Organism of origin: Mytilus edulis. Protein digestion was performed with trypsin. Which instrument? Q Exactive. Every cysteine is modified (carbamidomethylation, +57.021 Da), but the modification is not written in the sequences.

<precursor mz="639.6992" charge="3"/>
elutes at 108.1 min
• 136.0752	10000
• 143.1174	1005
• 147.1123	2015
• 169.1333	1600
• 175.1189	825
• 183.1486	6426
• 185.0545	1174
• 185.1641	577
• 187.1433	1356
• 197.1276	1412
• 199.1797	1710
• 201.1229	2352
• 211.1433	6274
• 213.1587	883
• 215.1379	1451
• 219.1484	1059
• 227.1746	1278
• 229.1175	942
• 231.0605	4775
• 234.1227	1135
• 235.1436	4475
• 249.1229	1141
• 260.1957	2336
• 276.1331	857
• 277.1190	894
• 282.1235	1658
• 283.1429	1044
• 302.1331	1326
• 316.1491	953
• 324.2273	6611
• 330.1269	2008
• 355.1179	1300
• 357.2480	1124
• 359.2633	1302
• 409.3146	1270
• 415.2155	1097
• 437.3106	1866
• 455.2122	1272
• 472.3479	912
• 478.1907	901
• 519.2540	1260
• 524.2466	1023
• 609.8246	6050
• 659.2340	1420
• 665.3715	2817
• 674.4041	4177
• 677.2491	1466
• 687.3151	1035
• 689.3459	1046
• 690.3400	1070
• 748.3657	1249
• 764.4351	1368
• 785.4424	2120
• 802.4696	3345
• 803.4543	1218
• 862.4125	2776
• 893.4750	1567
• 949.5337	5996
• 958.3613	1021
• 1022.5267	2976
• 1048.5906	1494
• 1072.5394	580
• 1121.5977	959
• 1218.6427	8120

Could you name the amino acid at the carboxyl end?
Lysine (K)

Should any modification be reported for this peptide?
No reportable modification.

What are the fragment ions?
y1: 147.1123
y2: 260.1957
y3: 357.2480
y6: 665.3715
y7: 764.4351
y8: 893.4750
y9: 1022.5267
y10: 1121.5977
y11: 1218.6427
y11++: 609.8246
a2: 235.1436
internal-PIL: 324.2273
internal-PILI: 437.3106
internal-PVEE: 455.2122
immonium Y: 136.0752

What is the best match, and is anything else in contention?
1. YVPILIPVEEVGHNPLK (99%)

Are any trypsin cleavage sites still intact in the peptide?
Missed sites: 0.

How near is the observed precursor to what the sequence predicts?
With a calculated m/z of 639.6997, the error comes to -0.7 ppm.

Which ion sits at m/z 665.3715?
m/z 665.3715 = y6; the last 6 residues (GHNPLK), charge 1+.

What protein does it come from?
ERCC1 (MEDL_29442, A0A8S3S1E6), residues 358 to 374; number of other genes with the same peptide: 1.